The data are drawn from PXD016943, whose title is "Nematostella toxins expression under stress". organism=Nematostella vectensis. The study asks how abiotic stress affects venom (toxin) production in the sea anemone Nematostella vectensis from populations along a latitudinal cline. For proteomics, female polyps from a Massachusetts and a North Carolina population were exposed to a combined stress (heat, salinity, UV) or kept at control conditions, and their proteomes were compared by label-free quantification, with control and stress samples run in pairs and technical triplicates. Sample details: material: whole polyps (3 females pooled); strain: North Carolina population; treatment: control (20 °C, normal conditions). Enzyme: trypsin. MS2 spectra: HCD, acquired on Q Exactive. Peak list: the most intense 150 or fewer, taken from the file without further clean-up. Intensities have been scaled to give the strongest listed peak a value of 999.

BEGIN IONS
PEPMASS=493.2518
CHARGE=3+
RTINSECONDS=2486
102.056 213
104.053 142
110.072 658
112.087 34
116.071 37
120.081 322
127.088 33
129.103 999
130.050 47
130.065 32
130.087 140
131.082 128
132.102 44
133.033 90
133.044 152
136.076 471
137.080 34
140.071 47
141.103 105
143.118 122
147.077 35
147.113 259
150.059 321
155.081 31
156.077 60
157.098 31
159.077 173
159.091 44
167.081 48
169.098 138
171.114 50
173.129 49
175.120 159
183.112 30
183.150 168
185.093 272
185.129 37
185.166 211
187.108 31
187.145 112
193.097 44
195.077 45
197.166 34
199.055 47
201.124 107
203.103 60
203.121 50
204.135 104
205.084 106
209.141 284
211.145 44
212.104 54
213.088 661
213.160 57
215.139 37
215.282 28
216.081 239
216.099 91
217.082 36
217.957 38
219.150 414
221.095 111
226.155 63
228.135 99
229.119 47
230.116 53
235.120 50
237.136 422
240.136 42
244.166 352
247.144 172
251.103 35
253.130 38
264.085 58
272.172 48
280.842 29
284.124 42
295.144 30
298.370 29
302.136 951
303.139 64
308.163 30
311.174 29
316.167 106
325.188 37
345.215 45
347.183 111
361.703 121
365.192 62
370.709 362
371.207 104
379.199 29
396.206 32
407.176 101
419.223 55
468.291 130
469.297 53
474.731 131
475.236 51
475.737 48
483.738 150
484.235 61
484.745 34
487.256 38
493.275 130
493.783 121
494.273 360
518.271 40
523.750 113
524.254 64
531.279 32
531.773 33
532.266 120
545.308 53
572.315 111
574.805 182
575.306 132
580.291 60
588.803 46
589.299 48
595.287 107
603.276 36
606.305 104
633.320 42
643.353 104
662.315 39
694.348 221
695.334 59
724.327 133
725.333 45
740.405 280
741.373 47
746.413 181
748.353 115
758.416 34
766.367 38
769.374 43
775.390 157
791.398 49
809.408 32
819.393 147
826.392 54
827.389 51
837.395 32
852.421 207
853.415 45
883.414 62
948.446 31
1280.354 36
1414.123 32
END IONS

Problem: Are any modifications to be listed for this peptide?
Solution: Modifications to report: none.

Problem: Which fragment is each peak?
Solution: 205.084 is y(2), 302.136 is y(3), 237.136 is b(2), 365.192 is b(3), 595.287 is b(5), 724.327 is b(6), 852.421 is b(7), 483.738 is b(8)(2+), 532.266 is b(9)(2+), 588.803 is b(10)(2+), 284.124 is y(3)-H2O, 662.315 is y(12)-NH3(2+), 347.183 is b(3)-H2O, 948.446 is b(8)-H2O, 474.731 is b(8)-H2O(2+), 523.750 is b(9)-NH3(2+), 580.291 is b(10)-NH3(2+), 209.141 is a(2), 487.256 is parent-H2O(3+), 325.188 is internal-NPL, 102.056 is Imm-E, 110.072 is Imm-H, 303.139 is y(3)+i, 475.236 is b(8)-H2O(2+)+i, 475.737 is b(8)-H2O(2+)+2i, 524.254 is b(9)-NH3(2+)+i, 589.299 is b(10)(2+)+i, 725.333 is b(6)+i

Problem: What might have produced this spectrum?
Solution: HVQTEEKNPLPDA
Match confidence: 99%

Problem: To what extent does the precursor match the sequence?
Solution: The mass error is +8.6 ppm, as the calculated m/z is 493.2476.

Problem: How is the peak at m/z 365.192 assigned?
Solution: The ion b(3) accounts for m/z 365.192: the first 3 residues (HVQ), charge 1+.